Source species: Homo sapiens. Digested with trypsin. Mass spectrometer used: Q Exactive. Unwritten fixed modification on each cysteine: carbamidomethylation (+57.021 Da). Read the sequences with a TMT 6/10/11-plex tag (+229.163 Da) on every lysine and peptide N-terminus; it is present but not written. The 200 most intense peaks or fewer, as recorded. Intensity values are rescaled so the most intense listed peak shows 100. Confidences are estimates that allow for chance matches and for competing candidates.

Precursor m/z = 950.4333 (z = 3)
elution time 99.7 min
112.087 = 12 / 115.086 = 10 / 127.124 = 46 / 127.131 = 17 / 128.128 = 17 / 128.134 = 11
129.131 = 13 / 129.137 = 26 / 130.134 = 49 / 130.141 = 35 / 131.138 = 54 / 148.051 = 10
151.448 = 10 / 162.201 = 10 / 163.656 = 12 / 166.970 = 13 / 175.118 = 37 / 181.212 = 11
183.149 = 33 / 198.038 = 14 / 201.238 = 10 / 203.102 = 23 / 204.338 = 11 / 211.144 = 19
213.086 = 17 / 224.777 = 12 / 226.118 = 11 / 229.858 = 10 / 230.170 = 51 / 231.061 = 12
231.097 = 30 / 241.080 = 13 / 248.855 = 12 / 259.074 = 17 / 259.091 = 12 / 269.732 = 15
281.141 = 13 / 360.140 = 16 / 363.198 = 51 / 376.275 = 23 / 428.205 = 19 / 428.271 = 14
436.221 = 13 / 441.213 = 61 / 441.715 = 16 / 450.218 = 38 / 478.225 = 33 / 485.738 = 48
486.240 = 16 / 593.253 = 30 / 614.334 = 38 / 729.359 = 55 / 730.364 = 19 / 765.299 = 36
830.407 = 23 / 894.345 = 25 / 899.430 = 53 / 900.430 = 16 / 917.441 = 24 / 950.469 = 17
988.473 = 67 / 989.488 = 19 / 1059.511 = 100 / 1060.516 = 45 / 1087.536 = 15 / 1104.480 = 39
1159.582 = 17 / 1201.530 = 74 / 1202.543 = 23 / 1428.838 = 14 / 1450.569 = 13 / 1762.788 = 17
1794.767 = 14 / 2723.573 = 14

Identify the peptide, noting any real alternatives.
PTADDTSAAVTEEMPPLEGDDDTSR
Certainty: 0.99

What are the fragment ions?
112.087 (R-NH3 immonium), 127.124 (reporter ion), 127.131 (reporter ion), 128.128 (reporter ion), 128.134 (reporter ion), 129.131 (reporter ion), 129.137 (reporter ion), 130.134 (reporter ion), 130.141 (reporter ion), 131.138 (reporter ion), 175.118 (y(1)), 183.149 (internal PL-CO), 203.102 (internal TE-CO), 211.144 (internal PL), 213.086 (internal TE-H2O), 230.170 (cleaved tag), 231.061 (internal DD), 231.097 (internal TE), 241.080 (internal EE-H2O), 259.091 (internal EE), 360.140 (internal TEE), 363.198 (y(3)), 428.271 (b(2)), 478.225 (y(4)), 593.253 (y(5)), 614.334 (b(4)), 729.359 (b(5)), 730.364 (b(5) isotope), 765.299 (y(7)), 830.407 (b(6)), 894.345 (y(8)), 899.430 (b(7)-H2O), 900.430 (b(7)-H2O isotope), 917.441 (b(7)), 988.473 (b(8)), 1059.511 (b(9)), 1060.516 (b(9) isotope), 1104.480 (y(10)), 1201.530 (y(11)), 1202.543 (y(11) isotope)

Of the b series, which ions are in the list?
b2, b4, b5, b6, b7, b8 and b9.

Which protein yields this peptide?
Putative heat shock protein HSP 90-alpha A4 (HSP90AA4P, Q58FG1), residues 391 to 415; the same sequence is also encoded elsewhere (other genes: 1).

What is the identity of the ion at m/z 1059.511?
m/z 1059.511 is labelled b(9), which refers to the first 9 residues (PTADDTSAA), charge 1+.